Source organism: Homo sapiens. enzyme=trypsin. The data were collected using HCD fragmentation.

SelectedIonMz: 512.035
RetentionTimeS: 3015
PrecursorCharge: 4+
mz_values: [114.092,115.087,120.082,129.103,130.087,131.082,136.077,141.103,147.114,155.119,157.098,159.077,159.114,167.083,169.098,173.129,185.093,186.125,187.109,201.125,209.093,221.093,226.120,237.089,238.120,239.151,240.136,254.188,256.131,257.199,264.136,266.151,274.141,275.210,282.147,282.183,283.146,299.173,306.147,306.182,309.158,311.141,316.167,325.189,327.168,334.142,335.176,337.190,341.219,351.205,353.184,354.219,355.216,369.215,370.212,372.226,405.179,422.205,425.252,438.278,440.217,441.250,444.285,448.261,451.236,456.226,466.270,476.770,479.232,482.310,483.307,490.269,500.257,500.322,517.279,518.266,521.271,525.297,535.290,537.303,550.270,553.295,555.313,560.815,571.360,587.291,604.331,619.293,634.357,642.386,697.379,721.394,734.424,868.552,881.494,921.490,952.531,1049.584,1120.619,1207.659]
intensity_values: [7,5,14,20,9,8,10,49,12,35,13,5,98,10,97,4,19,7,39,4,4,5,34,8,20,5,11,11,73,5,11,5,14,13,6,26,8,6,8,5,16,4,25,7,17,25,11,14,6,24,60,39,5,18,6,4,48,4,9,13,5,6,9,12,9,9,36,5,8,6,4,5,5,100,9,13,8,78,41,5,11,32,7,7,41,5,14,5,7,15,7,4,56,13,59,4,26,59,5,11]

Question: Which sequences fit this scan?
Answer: PSPAISVSVSAPAFYAPQKK [0.99]

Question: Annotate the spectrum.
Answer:
  120.082 imm F
  129.103 y1-H2O+
  130.087 y1-NH3+
  131.082 internal-SA-CO
  136.077 imm Y
  141.103 internal-PA-CO
  147.114 y1+
  157.098 a2+
  159.077 internal-SA
  159.114 internal-SV-CO
  167.083 b2-H2O+
  169.098 internal-PA
  173.129 internal-IS-CO
  185.093 b2+
  187.109 internal-SV
  201.125 internal-IS
  226.120 internal-PQ
  238.120 internal-SPA-H2O
  240.136 internal-APA
  256.131 internal-SPA
  257.199 y2-H2O+
  264.136 b3-H2O+
  274.141 internal-SVS
  275.210 y2+
  282.147 b3+
  282.183 internal-PAI
  283.146 internal-FY-CO
  311.141 internal-FY
  316.167 internal-PAF
  325.189 a4+
  327.168 internal-SAPA
  335.176 b4-H2O+
  353.184 b4+
  369.215 internal-SPAI
  425.252 internal-APQK
  441.250 y7++
  448.261 b5-H2O+
  466.270 b5+
  476.770 y8++
  479.232 internal-PAFY
  482.310 y4-H2O+
  500.322 y4+
  525.297 y9++
  535.290 b6-H2O+
  550.270 internal-PAFYA
  555.313 internal-PAISVS
  560.815 y10++
  571.360 y5+
  604.331 y11++
  634.357 b7-H2O+
  697.379 y13++
  721.394 b8-H2O+
  734.424 y6+
  881.494 y7+
  952.531 y8+
  1049.584 y9+
  1120.619 y10+
  1207.659 y11+